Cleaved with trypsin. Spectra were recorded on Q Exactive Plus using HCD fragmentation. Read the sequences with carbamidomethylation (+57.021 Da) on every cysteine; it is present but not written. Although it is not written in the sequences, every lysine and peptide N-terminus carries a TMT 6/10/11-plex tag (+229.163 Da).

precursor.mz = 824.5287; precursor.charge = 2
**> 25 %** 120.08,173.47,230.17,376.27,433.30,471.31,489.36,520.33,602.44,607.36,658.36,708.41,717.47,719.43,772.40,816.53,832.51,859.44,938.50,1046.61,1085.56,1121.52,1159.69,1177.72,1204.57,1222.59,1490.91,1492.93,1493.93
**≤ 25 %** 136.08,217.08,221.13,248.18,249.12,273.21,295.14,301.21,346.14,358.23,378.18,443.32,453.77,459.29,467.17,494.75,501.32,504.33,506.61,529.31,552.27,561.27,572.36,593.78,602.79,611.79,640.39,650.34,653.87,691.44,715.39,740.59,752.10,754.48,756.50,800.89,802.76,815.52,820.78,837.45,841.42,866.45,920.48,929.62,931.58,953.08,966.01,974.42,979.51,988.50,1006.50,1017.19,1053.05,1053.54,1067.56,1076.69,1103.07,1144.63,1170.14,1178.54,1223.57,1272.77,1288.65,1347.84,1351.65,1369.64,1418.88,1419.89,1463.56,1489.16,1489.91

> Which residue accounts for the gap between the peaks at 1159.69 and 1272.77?
Spacing 113.08 -> leucine or isoleucine (L/I), residue mass 113.08.

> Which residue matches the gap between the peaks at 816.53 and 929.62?
The observed gap, 113.09, agrees with the residue mass of leucine or isoleucine (L/I), 113.08.

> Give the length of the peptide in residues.
Length: 11 residues.

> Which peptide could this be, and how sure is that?
AGLTFLVDLIK - good

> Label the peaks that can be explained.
{"y1+ +K": 376.27, "y2+ +I": 489.36, "y3+ +L": 602.44, "y4+ +D": 717.47, "y5+ +V": 816.53, "y6+ +L": 929.62, "y7+ +F": 1076.69, "y8+ +T": 1177.72, "y10+ +GL": 1347.84, "b1+ +A": 301.21, "b2+ +G": 358.23, "b3+ +L": 471.31, "b4+ +T": 572.36, "b5+ +F": 719.43, "b6+ +L": 832.51, "b7+ +V": 931.58, "b8+ +D": 1046.61, "b9+ +L": 1159.69, "b10+ +I": 1272.77, "a1+": 273.21, "a3+": 443.32, "a5+": 691.44, "parent-H2O++": 815.52, "imm(F)": 120.08, "whole tag": 230.17}

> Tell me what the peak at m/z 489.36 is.
Ion y2+ is the peak at m/z 489.36: the last 2 residues (IK), charge 1+.

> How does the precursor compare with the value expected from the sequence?
m/z (calc) = 824.5261; error = +3.1 ppm.